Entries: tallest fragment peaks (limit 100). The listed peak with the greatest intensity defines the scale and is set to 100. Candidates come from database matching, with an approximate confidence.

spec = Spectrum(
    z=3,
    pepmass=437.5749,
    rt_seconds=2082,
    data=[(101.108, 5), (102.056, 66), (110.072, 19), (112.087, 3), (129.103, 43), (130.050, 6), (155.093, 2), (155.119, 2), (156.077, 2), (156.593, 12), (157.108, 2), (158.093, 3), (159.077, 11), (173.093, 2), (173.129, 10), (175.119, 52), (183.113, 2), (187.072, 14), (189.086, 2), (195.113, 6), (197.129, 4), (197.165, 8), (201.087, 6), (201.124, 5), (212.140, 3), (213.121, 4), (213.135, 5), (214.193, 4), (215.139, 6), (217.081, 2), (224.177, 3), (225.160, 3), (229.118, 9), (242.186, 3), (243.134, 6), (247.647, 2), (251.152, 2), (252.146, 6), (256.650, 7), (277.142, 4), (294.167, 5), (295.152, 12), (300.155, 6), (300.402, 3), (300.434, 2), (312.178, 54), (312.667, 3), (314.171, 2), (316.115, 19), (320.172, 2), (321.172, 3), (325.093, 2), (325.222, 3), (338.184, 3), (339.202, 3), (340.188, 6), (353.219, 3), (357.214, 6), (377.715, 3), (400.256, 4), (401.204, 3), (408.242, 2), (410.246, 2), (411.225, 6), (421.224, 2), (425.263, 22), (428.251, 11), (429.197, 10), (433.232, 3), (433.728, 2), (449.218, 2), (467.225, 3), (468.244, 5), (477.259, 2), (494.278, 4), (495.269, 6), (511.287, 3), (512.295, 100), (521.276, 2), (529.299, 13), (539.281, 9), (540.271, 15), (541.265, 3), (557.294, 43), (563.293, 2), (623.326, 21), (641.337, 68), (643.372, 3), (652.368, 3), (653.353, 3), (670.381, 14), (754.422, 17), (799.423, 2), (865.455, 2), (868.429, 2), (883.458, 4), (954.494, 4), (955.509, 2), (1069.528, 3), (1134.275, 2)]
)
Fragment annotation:
y1 +R	175.119
y2 +H	312.178
y2^2+	156.593
y3 +I	425.263
y3^2+	213.135
y4 +S	512.295
y4^2+	256.650
y5 +E	641.337
y5^2+	321.172
y6 +I	754.422
y6^2+	377.715
y7 +E	883.458
y8 +A	954.494
y9 +D	1069.528
b2 +KL	242.186
b3 +D	357.214
b4 +A	428.251
b5 +E	557.294
b6 +I	670.381
b7 +E	799.423
y1-18	157.108
y1-17	158.093
y2-18	294.167
y2-17	295.152
y4-17	495.269
y4-18^2+	247.647
y5-18	623.326
y7-18	865.455
y7-18^2+	433.232
b2-18	224.177
b2-17	225.160
b3-18	339.202
b3-17	340.188
b4-17	411.225
b5-18	539.281
b5-17	540.271
b6-18	652.368
b6-17	653.353
a1	101.108
a2	214.193
a4	400.256
a5	529.299
internal-DA-28	159.077
internal-AE-28	173.093
internal-SI-28	173.129
internal-SI-18	183.113
internal-DA	187.072
internal-ES-28	189.086
internal-AE	201.087
internal-SI	201.124
internal-EI-28	215.139
internal-ES	217.081
internal-LD	229.118
internal-EI	243.134
internal-IH	251.152
internal-LDA	300.155
internal-AEI	314.171
internal-DAE	316.115
internal-SIH-18	320.172
internal-SIH	338.184
internal-LDAE	429.197
internal-ESIH	467.225
imm E	102.056
imm H	110.072
imm R-17	112.087
Assignment: KLDAEIESIHR [near certain, 99%]
PTMs: none; Formula: C56H95N17O19; Calculated monoisotopic mass: 1309.6990 Da; Mass error: +2.9 ppm; Share of listed intensity explained: 84%; Backbone bonds with an ion: 9 of 10; Observed mass: 1309.703 Da

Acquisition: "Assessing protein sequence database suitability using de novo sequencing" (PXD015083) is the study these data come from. Recorded for this sample: organism: Leucoraja erinacea (little skate); material: ampullae of Lorenzini hydrogel; extract: tryptic digest, MCX solid phase extraction. Digested with trypsin. How were the ions fragmented? By HCD.